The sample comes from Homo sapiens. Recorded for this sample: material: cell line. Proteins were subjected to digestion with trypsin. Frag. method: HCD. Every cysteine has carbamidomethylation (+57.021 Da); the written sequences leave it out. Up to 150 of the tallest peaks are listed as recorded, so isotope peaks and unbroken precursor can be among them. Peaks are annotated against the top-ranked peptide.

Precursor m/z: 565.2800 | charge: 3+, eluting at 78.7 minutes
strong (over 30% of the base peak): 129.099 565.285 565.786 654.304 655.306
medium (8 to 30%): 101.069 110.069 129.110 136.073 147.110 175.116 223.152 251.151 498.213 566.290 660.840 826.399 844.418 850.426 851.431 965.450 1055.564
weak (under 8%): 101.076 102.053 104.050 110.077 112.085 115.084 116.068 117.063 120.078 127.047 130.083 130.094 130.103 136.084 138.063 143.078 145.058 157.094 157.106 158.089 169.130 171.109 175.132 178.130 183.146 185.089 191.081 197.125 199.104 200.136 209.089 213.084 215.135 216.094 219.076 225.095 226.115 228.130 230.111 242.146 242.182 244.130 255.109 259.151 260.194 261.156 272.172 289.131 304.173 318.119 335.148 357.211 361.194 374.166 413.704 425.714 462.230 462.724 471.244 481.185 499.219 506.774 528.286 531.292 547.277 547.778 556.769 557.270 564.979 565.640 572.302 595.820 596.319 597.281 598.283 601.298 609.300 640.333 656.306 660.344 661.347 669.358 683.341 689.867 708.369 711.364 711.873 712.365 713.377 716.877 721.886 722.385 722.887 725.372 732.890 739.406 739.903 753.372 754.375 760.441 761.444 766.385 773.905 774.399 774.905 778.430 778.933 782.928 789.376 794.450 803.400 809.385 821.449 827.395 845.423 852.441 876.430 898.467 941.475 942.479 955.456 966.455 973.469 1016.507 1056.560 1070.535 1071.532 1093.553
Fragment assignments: y1-NH3 (158.089), b3-H2O (255.109), y2-NH3 (318.119), y2 (335.148), int LKD (357.211), b4 (374.166), b8-H2O 2+ (413.704), y7 2+ (425.714), b9-H2O 2+ (462.230), b9-NH3 2+ (462.724), b9 2+ (471.244), y3-NH3 (481.185), y3 (498.213), y3 iso1 (499.219), y9 2+ (547.277), y9 2+ iso1 (547.778), parent 3+ (565.285), y4 (597.281), y4 iso1 (598.283), b6 (601.298), y5 (654.304), y5 iso1 (655.306), y5 iso2 (656.306), y11 2+ (660.840), y11 2+ iso1 (661.347), y12 2+ (711.364), y6 (753.372), y6 iso1 (754.375), y13-H2O 2+ (766.385), b8-H2O (826.399), b8-H2O iso1 (827.395), b8 (844.418), b8 iso1 (845.423), y7 (850.426), y7 iso1 (851.431), y7 iso2 (852.441), b9 (941.475), b9 iso1 (942.479), y8 (965.450), y8 iso1 (966.455), y9 (1093.553)
First choice: GSQTNLKDPVGVYCR
P(correct): 0.90
Precursor error: -4.2 ppm
Bond coverage: 10 of 14
Protein match: Kinesin-like protein KIF23 (KIF23, Q02241)
Protein positions: 17-31
Taxon: Homo sapiens
Neutral mass: 1692.818 Da
Stretches of unproven order: G1-Q3, N5-L6, C14-R15